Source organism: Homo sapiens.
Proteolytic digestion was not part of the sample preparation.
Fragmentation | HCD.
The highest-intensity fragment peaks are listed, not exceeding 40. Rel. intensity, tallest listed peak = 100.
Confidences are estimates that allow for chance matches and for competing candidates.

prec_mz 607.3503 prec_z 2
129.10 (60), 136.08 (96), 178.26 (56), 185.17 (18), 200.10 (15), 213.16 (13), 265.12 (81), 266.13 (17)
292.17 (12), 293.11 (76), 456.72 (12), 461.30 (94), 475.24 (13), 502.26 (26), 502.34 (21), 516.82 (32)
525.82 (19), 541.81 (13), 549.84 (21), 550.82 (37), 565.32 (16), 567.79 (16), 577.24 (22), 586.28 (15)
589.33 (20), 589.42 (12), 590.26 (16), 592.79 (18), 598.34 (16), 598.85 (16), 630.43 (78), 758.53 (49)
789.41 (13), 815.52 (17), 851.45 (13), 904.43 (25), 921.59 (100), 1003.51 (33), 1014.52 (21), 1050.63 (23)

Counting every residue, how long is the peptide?
It contains 9 residues.

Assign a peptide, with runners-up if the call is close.
#1 YEYKKRLTL: near certain

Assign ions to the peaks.
y4 (502.34), y5 (630.43), y6 (758.53), y7 (921.59), y7 2+ (461.30), y8 (1050.63), y8 2+ (525.82), b2 (293.11), b8 2+ (541.81), y8-H2O 2+ (516.82), b6-NH3 (851.45), a2 (265.12), precursor-H2O 2+ (598.34), YK internal (292.17), Imm-Y (136.08)